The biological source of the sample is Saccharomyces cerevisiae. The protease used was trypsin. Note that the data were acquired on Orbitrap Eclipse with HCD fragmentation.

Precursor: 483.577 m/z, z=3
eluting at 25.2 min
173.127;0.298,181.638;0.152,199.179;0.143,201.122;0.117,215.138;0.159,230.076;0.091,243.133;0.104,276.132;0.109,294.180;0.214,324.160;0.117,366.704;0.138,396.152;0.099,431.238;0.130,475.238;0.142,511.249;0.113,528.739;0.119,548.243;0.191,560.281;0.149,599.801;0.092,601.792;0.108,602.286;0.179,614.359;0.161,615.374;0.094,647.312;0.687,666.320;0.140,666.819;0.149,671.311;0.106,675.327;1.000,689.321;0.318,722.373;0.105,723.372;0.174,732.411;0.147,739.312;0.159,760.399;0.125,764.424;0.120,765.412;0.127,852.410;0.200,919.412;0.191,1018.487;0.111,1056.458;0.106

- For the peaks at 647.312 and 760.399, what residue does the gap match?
  The separation is 113.087, consistent with leucine or isoleucine (L/I) at residue mass 113.084.

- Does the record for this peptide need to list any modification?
  None to report.

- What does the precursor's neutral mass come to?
  (m/z − 1.00728) × 3 = 1447.709 Da.

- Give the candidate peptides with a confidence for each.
  VFREDIEEHFK [high, 99%]

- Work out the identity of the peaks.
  {"y10^2": 675.33, "b5": 647.31, "y5": 689.32, "y2": 294.18, "FRED internal": 548.24, "IE-CO internal": 215.14, "y4": 560.28, "y10-NH3^2": 666.82, "y10-H2O^2": 666.32, "y3": 431.24, "b6": 760.40, "b5^2": 324.16, "b8": 1018.49, "y9^2": 601.79, "y5-H2O": 671.31, "IE internal": 243.13, "EEH internal": 396.15}

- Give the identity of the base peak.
  For m/z 675.327, the assignment is y10^2: the last 10 residues (FREDIEEHFK), charge 2+.